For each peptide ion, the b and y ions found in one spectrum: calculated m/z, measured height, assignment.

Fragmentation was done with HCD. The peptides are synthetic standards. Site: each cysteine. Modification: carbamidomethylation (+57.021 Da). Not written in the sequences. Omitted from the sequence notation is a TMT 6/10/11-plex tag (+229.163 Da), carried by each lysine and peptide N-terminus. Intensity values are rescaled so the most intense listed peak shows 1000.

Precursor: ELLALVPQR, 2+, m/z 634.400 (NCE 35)
mz=769.502, ab=1000, id=b5
mz=359.213, ab=811, id=b1
mz=656.418, ab=800, id=b4
mz=175.119, ab=778, id=y1
mz=868.570, ab=722, id=b6
mz=400.230, ab=567, id=y3
mz=472.297, ab=522, id=b2
mz=585.381, ab=489, id=b3
mz=683.420, ab=433, id=y6
mz=909.588, ab=378, id=y8
mz=796.504, ab=322, id=y7
mz=612.383, ab=278, id=y5
mz=499.299, ab=167, id=y4
mz=303.178, ab=22, id=y2

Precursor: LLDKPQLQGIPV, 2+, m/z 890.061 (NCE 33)
mz=782.995, ab=1000, id=b10++
mz=726.453, ab=910, id=b9++
mz=215.139, ab=250, id=y2
mz=697.942, ab=190, id=b8++
mz=571.365, ab=130, id=b3
mz=633.913, ab=70, id=b7++
mz=577.371, ab=50, id=b6++
mz=343.254, ab=40, id=b1
mz=928.623, ab=40, id=b4
mz=1564.983, ab=40, id=b10
mz=1451.899, ab=30, id=b9
mz=456.338, ab=20, id=b2
mz=1208.756, ab=20, id=y9
mz=831.521, ab=10, id=b11++
mz=1394.877, ab=10, id=b8

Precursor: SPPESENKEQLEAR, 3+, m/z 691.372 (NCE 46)
mz=246.156, ab=1000, id=y2
mz=317.202, ab=850, id=b1
mz=175.119, ab=750, id=y1
mz=616.341, ab=290, id=y5
mz=640.350, ab=210, id=b4
mz=745.384, ab=170, id=y6
mz=829.931, ab=170, id=y12++
mz=375.199, ab=120, id=y3
mz=488.283, ab=120, id=y4
mz=727.382, ab=110, id=b5
mz=716.883, ab=90, id=y10++
mz=856.425, ab=90, id=b6
mz=414.255, ab=80, id=b2
mz=878.457, ab=70, id=y13++
mz=608.846, ab=60, id=y8++
mz=664.367, ab=60, id=b8++
mz=728.888, ab=60, id=b9++
mz=781.405, ab=60, id=y11++
mz=792.917, ab=60, id=b10++
mz=970.468, ab=50, id=b7
mz=1658.855, ab=50, id=y12
mz=1216.685, ab=40, id=y8
mz=1432.759, ab=40, id=y10
mz=551.825, ab=30, id=y7++
mz=1561.802, ab=30, id=y11
mz=1102.642, ab=20, id=y7
mz=673.367, ab=10, id=y9++

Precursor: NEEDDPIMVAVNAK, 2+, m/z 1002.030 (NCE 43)
mz=832.352, ab=1000, id=b5
mz=376.276, ab=670, id=y1
mz=717.325, ab=490, id=b4
mz=344.213, ab=400, id=b1
mz=473.256, ab=300, id=b2
mz=447.313, ab=260, id=y2
mz=561.356, ab=240, id=y3
mz=602.298, ab=170, id=b3
mz=1042.489, ab=150, id=b7
mz=731.461, ab=140, id=y5
mz=929.405, ab=140, id=b6
mz=660.424, ab=110, id=y4
mz=1173.530, ab=100, id=b8
mz=961.570, ab=50, id=y7
mz=830.530, ab=40, id=y6
mz=1171.707, ab=30, id=y9
mz=1272.598, ab=30, id=b9
mz=1343.635, ab=20, id=b10

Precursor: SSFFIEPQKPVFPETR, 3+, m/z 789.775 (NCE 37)
mz=276.167, ab=1000, id=y2
mz=714.414, ab=960, id=y10++
mz=698.371, ab=950, id=b4
mz=845.452, ab=950, id=y7
mz=940.498, ab=860, id=b6
mz=761.937, ab=580, id=b9++
mz=811.455, ab=570, id=b5
mz=551.303, ab=530, id=b3
mz=175.119, ab=380, id=y1
mz=502.262, ab=320, id=y4
mz=404.234, ab=260, id=b2
mz=1427.821, ab=260, id=y10
mz=317.202, ab=220, id=b1
mz=859.998, ab=210, id=b11++
mz=1046.580, ab=180, id=b14++
mz=649.330, ab=170, id=y5
mz=933.532, ab=170, id=b12++
mz=601.858, ab=130, id=y8++
mz=778.935, ab=120, id=y11++
mz=1097.103, ab=100, id=b15++
mz=810.464, ab=90, id=b10++
mz=1165.609, ab=90, id=b8
mz=1202.709, ab=80, id=y8
mz=909.012, ab=70, id=y13++
mz=1556.863, ab=70, id=y11
mz=835.477, ab=60, id=y12++
mz=982.546, ab=50, id=y14++
mz=1026.062, ab=50, id=y15++
mz=1037.551, ab=40, id=b7
mz=665.888, ab=30, id=y9++
mz=1330.768, ab=30, id=y9
mz=1669.948, ab=30, id=y12
mz=1522.867, ab=20, id=b9

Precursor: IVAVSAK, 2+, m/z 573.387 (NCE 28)
mz=803.519, ab=1000, id=y6
mz=343.254, ab=980, id=b1
mz=704.450, ab=590, id=y5
mz=534.345, ab=540, id=y3
mz=442.323, ab=520, id=b2
mz=513.360, ab=470, id=b3
mz=612.428, ab=390, id=b4
mz=633.413, ab=350, id=y4
mz=376.276, ab=220, id=y1
mz=447.313, ab=140, id=y2
mz=699.460, ab=100, id=b5
mz=770.497, ab=70, id=b6

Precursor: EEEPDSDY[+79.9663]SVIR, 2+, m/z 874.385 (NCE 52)
mz=175.119, ab=1000, id=y1
mz=359.213, ab=690, id=b1
mz=488.255, ab=510, id=b2
mz=617.298, ab=430, id=b3
mz=288.203, ab=190, id=y2
mz=829.378, ab=100, id=b5
mz=717.333, ab=80, id=y5
mz=387.271, ab=70, id=y3
mz=1031.437, ab=70, id=b7
mz=474.303, ab=50, id=y4
mz=919.392, ab=30, id=y7
mz=714.351, ab=20, id=b4
mz=916.410, ab=20, id=b6

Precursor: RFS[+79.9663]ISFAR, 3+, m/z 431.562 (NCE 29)
mz=480.257, ab=1000, id=y4
mz=593.341, ab=480, id=y5
mz=175.119, ab=410, id=y1
mz=193.639, ab=230, id=b1++
mz=267.173, ab=150, id=b2++
mz=246.156, ab=140, id=y2
mz=350.673, ab=140, id=b3++
mz=533.340, ab=100, id=b2
mz=559.784, ab=90, id=b7++
mz=240.632, ab=60, id=y4++
mz=450.731, ab=60, id=b5++
mz=386.271, ab=50, id=b1
mz=524.265, ab=50, id=b6++

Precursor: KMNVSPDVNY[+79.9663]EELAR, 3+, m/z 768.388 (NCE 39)
mz=416.759, ab=1000, id=b3++
mz=615.849, ab=730, id=b7++
mz=509.810, ab=690, id=b5++
mz=175.119, ab=440, id=y1
mz=466.294, ab=430, id=b4++
mz=1073.466, ab=270, id=y8
mz=722.405, ab=220, id=b9++
mz=359.240, ab=210, id=y3
mz=1285.546, ab=200, id=y10
mz=665.384, ab=180, id=b8++
mz=832.512, ab=150, id=b3
mz=488.283, ab=140, id=y4
mz=246.156, ab=130, id=y2
mz=359.738, ab=130, id=b2++
mz=294.218, ab=120, id=b1++
mz=974.398, ab=120, id=y7
mz=587.428, ab=100, id=b1
mz=1018.612, ab=100, id=b5
mz=617.325, ab=90, id=y5
mz=1188.493, ab=90, id=y9
mz=931.580, ab=80, id=b4
mz=643.277, ab=70, id=y10++
mz=860.355, ab=70, id=y6
mz=908.441, ab=60, id=b11++
mz=972.963, ab=60, id=b12++
mz=843.920, ab=50, id=b10++
mz=1372.578, ab=50, id=y11
mz=1065.023, ab=40, id=b14++
mz=558.336, ab=30, id=b6++
mz=718.469, ab=30, id=b2
mz=1230.692, ab=30, id=b7
mz=686.793, ab=20, id=y11++